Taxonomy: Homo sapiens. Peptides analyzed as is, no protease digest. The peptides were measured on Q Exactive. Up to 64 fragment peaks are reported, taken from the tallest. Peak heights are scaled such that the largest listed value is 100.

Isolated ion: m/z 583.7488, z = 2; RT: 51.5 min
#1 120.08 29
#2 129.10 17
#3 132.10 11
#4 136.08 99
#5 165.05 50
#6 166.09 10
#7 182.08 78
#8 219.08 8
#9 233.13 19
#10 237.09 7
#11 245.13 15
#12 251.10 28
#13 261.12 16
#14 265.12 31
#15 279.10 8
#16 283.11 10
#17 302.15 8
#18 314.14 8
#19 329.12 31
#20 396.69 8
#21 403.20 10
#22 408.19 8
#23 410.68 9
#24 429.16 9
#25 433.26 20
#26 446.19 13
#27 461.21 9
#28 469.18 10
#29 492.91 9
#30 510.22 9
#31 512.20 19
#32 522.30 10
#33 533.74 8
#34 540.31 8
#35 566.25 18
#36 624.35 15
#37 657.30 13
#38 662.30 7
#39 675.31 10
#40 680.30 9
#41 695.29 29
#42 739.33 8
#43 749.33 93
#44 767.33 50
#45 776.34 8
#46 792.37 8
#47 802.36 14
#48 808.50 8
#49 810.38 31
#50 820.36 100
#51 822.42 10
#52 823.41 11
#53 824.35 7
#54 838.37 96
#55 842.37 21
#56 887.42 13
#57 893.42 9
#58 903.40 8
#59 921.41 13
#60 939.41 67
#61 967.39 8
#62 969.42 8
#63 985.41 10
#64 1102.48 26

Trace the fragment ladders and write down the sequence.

The precursor has m/z 583.7488 and charge 2+, which gives a neutral mass of 1165.483 Da.

b ladder as read from the N-terminus, with a proton (1.007) as the base:
b2 261.12: +260.11 = tentatively L/I + M(+15.99), or P + Y, order unknown
b3 408.19: +147.07 = F
b5 566.25: +158.06 = tentatively A + S, or G + T, order unknown
b? 680.30: +114.05 = tentatively N, or G + G
b? 767.33: +87.03 = S
b? 838.37: +71.04 = A
b? 985.41: +147.04 = M(+15.99)
Going from the last b ion to the whole peptide (MH+ minus water): 163.07 = Y

Combined: <260.11>F<158.06><114.05>SAM(+15.99)Y. These steps give only the mass of each gap.

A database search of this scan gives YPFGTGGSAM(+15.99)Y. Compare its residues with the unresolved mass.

YP accounts for the 260.11 gap (calc. 260.116).
GT accounts for the 158.06 gap (calc. 158.069).
GG accounts for the 114.05 gap (calc. 114.043).
Calculated mass 1165.475 Da; observed 1165.483 Da.

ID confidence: fairly high, 95%
Matched peaks: y1 at 182.08, y2 at 329.12, b2 at 261.12, b3 at 408.19, b5 at 566.25, b7 at 680.30, b8 at 767.33, b9 at 838.37, b10 at 985.41, y2-CH4SO at 265.12, y4-H2O at 469.18, y8-CH4SO at 695.29, y9-CH4SO at 842.37, y10-CH4SO at 939.41, b7-H2O at 662.30, b8-H2O at 749.33, b9-H2O at 820.36, b10-CH4SO at 921.41, b10-H2O at 967.39, a2 at 233.13, a8 at 739.33, a9 at 810.38, internal AM(+15.99) at 219.08, internal PF at 245.13, internal PFG at 302.15, internal PFGT at 403.20, Y immonium at 136.08